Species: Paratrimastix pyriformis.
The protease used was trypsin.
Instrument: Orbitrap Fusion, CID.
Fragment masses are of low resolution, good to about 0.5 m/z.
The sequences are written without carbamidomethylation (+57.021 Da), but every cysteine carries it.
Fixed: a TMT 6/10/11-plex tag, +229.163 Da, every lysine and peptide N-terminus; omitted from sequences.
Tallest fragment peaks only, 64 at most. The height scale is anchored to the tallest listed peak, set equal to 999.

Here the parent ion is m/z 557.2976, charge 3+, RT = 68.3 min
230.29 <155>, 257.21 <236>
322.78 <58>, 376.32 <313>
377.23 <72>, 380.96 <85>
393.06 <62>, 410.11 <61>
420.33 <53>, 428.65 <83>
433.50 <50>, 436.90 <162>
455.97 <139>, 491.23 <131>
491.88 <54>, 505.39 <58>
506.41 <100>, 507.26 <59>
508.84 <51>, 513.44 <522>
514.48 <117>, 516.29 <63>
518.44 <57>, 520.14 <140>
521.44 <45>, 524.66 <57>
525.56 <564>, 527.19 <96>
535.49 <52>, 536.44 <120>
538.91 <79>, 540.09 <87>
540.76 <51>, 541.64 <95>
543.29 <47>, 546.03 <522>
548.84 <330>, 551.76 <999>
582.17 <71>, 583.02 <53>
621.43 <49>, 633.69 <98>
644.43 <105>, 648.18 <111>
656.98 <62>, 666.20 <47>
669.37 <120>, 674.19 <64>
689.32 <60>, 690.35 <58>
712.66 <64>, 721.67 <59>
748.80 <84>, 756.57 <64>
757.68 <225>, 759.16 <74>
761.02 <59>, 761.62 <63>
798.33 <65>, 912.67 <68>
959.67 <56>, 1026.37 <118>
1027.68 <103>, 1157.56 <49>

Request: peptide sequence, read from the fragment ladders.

The uncharged mass of the precursor at m/z 557.2976 (3+) is 1668.871 Da.

y series | from C-terminus | start H2O + H+ (19.018):
y1 376.32: +357.30 = K(+229.16)
y2 513.44: +137.12 = H
y3 644.43: +130.99 = M
From the last y ion to the whole peptide (MH+): 1025.45 = a gap that this step does not resolve

Start at 1.007 (a proton) and follow the b series from the N-terminus:
b2 506.41: +505.40 = a gap (could be E + F, or E + M(+15.99), or L/I + Y, after taking off the terminal +229.16, in either order)
b3 669.37: +162.96 = Y
b4 798.33: +128.96 = E
b5 912.67: +114.34 = N
b6 1026.37: +113.70 = N
b7 1157.56: +131.19 = M
Step from the final b ion to the whole peptide (MH+ - H2O): 494.31 = a gap (could be H + K(+229.16), in either order)

Result: {505.40}YENNMHK, incomplete where a mass is shown.

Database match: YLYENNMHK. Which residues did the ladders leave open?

505.40 = [TMT6plex]-YL (calculated 505.310)
The peptide's calculated mass is 1668.870 Da.

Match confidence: 99%
Assigned peaks: 257.21 [y2^2], 322.78 [y3^2], 376.32 [y1], 377.23 [y1 13C], 436.90 [y5^2], 506.41 [b2], 513.44 [y2], 514.48 [y2 13C], 551.76 [p-H2O^3], 644.43 [y3], 648.18 [b8^2], 669.37 [b3], 798.33 [b4], 912.67 [b5], 1026.37 [b6], 1157.56 [b7]